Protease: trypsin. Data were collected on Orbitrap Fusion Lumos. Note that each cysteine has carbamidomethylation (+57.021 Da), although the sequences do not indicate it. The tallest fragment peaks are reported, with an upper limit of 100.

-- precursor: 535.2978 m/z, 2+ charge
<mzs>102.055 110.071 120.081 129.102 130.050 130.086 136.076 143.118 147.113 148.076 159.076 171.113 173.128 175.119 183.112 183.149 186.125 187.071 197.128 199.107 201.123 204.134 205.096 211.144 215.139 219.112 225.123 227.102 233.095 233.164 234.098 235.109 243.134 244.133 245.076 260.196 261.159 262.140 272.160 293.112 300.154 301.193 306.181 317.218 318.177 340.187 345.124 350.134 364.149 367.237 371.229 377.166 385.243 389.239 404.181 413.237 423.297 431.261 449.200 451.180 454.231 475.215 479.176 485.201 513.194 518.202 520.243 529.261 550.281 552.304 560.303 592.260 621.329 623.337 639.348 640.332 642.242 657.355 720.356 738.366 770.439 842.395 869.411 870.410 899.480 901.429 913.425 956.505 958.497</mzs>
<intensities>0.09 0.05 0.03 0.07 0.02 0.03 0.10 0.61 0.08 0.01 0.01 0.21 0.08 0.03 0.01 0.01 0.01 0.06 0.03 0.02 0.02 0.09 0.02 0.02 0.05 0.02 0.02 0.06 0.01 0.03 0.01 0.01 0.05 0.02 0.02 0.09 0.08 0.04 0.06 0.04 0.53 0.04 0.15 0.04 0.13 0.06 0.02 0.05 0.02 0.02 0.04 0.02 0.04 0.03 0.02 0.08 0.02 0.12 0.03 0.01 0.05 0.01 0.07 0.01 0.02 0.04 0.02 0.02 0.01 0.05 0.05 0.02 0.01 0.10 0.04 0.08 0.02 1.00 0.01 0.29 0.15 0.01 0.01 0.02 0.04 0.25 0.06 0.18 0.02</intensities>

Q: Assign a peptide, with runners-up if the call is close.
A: LGELPEINGK
How sure: 99%

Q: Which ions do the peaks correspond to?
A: y6 = 657.355 | a2 = 143.118 | b3 = 300.154 | b2 = 171.113 | y9 = 956.505 | y7 = 770.439 | y3 = 318.177 | y4 = 431.261 | y2 = 204.134 | imm. E = 102.055 | b4 = 413.237 | y1 = 147.113 | y6-NH3 = 640.332 | y1-H2O = 129.102 | internal PE = 227.102 | a3 = 272.160 | internal GE = 187.071 | internal ELP = 340.187 | internal EL = 243.134 | y5 = 560.303 | internal PEIN = 454.231 | internal EL-CO = 215.139 | a4 = 385.243 | y8 = 899.480 | y6-H2O = 639.348 | y1-NH3 = 130.086 | internal PE-CO = 199.107 | internal EL-H2O = 225.123 | internal LP = 211.144 | internal GE-CO = 159.076 | internal LP-CO = 183.149 | y2-H2O = 186.125 | b6-H2O = 621.329

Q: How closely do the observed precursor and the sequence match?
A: The calculated m/z is 535.2980, so the error is -0.4 ppm.

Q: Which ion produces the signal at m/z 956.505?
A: The ion at m/z 956.505 is y9, corresponding to the last 9 residues (GELPEINGK), charge 1+.

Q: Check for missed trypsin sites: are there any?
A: Zero missed sites.